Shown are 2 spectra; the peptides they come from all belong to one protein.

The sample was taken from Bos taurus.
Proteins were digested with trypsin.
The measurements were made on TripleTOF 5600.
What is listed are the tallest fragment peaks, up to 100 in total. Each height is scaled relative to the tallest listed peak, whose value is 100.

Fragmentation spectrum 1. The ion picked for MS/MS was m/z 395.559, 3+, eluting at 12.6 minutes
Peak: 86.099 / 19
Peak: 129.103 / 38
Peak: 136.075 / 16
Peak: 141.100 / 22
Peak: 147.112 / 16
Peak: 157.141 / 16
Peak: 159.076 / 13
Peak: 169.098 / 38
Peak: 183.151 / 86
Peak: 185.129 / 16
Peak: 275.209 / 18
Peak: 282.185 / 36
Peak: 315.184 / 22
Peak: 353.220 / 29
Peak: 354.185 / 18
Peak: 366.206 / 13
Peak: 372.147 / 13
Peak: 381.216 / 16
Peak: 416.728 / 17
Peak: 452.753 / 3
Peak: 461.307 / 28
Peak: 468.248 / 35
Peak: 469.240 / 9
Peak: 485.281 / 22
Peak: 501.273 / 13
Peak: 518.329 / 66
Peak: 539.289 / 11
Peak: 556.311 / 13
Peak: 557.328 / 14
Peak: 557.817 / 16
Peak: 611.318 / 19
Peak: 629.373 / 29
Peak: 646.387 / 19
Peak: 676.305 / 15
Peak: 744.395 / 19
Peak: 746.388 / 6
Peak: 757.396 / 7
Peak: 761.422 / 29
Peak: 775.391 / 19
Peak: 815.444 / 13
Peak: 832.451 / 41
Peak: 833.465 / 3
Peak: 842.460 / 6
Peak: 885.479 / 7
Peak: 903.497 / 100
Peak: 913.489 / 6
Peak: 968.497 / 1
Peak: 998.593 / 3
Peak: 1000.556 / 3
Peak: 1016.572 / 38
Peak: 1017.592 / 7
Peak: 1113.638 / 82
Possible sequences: {"APLAADQGSVKK": 0.99}
Fragment ions: 86.099 = immonium L/I, 129.103 = y1-H2O, 141.100 = a2, 147.112 = y1, 169.098 = b2, 185.129 = int(LA), 275.209 = y2, 282.185 = b3, 315.184 = y6-NH3 2+, 353.220 = b4, 381.216 = y7 2+, 416.728 = y8 2+, 461.307 = y4, 468.248 = int(PLAAD), 518.329 = y5, 539.289 = b6, 557.328 = y11 2+, 629.373 = y6-NH3, 646.387 = y6, 744.395 = y7-NH3, 761.422 = y7, 832.451 = y8, 885.479 = y9-H2O, 903.497 = y9, 1016.572 = y10, 1113.638 = y11

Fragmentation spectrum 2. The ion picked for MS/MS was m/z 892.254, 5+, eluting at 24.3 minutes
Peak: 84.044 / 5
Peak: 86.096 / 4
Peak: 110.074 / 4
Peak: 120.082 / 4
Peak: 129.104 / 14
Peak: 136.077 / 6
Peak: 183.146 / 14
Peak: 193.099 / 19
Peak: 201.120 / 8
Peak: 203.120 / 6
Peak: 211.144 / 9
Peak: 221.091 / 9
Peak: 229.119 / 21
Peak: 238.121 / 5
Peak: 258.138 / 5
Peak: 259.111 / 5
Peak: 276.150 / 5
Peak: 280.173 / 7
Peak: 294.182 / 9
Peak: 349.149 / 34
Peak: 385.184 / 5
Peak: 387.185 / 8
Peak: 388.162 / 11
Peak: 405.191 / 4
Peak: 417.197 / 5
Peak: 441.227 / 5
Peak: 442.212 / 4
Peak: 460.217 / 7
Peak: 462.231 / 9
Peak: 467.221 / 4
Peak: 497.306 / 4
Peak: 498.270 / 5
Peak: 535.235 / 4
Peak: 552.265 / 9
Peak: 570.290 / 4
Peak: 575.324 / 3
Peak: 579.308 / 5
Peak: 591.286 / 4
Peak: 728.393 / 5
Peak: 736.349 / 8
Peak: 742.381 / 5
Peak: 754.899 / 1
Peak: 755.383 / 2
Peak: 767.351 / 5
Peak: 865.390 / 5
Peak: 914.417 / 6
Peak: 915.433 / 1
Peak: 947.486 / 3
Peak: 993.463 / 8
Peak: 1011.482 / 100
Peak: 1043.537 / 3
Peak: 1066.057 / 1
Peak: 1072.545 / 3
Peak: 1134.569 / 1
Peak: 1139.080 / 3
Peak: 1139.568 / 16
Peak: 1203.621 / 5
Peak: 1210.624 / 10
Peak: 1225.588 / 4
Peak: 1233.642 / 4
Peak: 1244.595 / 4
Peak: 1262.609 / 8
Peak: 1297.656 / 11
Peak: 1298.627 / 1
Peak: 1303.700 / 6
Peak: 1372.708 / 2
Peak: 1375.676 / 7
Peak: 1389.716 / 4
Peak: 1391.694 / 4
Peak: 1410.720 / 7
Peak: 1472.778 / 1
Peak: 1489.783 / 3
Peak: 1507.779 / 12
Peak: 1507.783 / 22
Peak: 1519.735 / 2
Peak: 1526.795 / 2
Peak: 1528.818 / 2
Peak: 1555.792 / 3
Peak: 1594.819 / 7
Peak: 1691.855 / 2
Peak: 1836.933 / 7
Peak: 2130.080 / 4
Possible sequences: {"GYQLLEEEKIVSHYFPLTEVGMVEASPLSAKPFSQFEEK": 0.99}
Fragment ions: 84.044 = immonium E-H2O, 86.096 = immonium L/I, 110.074 = immonium H, 120.082 = immonium F, 136.077 = immonium Y, 193.099 = a2, 211.144 = int(PL), 221.091 = b2, 229.119 = int(EV), 276.150 = y2, 349.149 = b3, 387.185 = y3-H2O, 388.162 = int(SHY), 405.191 = y3, 460.217 = int(PFSQ), 462.231 = b4, 497.306 = int(PLSAK), 535.235 = y4-NH3, 552.265 = y4, 570.290 = y9 2+, 575.324 = b5, 754.899 = b13-H2O 2+, 755.383 = b13-NH3 2+, 767.351 = y6, 914.417 = y7, 947.486 = y17 2+, 993.463 = y8-H2O, 1011.482 = y8, 1066.057 = b18-NH3 2+, 1072.545 = b9-H2O, 1139.080 = b19 2+, 1139.568 = y9, 1203.621 = b10, 1210.624 = y10, 1297.656 = y11, 1372.708 = b12-NH3, 1375.676 = y25-H2O 2+, 1389.716 = b12, 1410.720 = y12, 1489.783 = y13-H2O, 1507.779 = y13, 1526.795 = b13, 1594.819 = y14, 1836.933 = b15, 2130.080 = b18-H2O

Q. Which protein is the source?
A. Gap junction protein (GJA8, F1MHI7).

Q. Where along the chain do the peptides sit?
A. APLAADQGSVKK (126-137), GYQLLEEEKIVSHYFPLTEVGMVEASPLSAKPFSQFEEK (272-310).

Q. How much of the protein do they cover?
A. Covered: 51 of 440 residues = 12%.